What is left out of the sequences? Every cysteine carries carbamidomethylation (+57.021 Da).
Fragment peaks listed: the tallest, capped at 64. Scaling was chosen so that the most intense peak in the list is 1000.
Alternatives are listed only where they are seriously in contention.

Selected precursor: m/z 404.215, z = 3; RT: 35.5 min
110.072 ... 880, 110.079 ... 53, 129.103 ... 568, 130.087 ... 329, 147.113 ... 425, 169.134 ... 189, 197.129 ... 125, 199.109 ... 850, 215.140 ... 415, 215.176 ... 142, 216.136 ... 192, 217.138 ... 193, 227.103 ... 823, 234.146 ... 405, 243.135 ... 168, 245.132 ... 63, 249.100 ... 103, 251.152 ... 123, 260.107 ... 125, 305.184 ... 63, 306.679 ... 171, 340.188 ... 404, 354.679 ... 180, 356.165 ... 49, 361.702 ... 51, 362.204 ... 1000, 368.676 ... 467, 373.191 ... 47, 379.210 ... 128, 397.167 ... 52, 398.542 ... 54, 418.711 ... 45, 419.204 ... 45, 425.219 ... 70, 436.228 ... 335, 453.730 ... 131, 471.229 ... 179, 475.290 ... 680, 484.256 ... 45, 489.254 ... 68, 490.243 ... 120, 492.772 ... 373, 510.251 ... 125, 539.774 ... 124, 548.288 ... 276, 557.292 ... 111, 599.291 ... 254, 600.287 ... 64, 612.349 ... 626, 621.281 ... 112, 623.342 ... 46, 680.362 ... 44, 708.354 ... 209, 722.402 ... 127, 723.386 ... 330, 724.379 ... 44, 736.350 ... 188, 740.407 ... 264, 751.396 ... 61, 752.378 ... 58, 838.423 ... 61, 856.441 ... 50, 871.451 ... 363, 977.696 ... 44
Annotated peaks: {"y(1)": 147.113, "y(2)": 234.146, "y(3)": 305.184, "y(4)": 362.204, "y(5)": 475.290, "y(6)": 612.349, "y(6)++": 306.679, "y(7)": 740.407, "y(8)": 871.451, "y(8)++": 436.228, "y(9)++": 492.772, "y(10)++": 557.292, "b(2)": 227.103, "b(3)": 340.188, "b(4)": 471.229, "b(5)": 599.291, "b(6)": 736.350, "b(6)++": 368.676, "b(7)++": 425.219, "b(8)++": 453.730, "b(9)++": 489.254, "y(1)-H2O": 129.103, "y(1)-NH3": 130.087, "y(2)-H2O": 216.136, "y(7)-H2O": 722.402, "y(7)-NH3": 723.386, "y(7)-H2O++": 361.702, "y(9)-NH3++": 484.256, "y(10)-H2O++": 548.288, "a(2)": 199.109, "a(6)": 708.354, "precursor-NH3+++": 398.542, "int EL-CO": 215.140, "int LM-CO": 217.138, "int EL": 243.135, "int LM": 245.132, "int HL": 251.152, "int MQ": 260.107, "int LMQ": 373.191, "int QHL": 379.210, "int MQH": 397.167, "int LMQH": 510.251, "imm(H)": 110.072}
Sequence: PELMQHLGASK - almost certain, 99%
Modified residues: none | Formula: C52H87N15O16S | Calculated mass: 1209.6176 Da | Protein: GTP cyclohydrolase 1 feedback regulatory protein (GCHFR, P30047) | Species: Homo sapiens | Order not fixed by the main ion series: none

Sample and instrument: organism=Homo sapiens. Note that fragmentation was by HCD.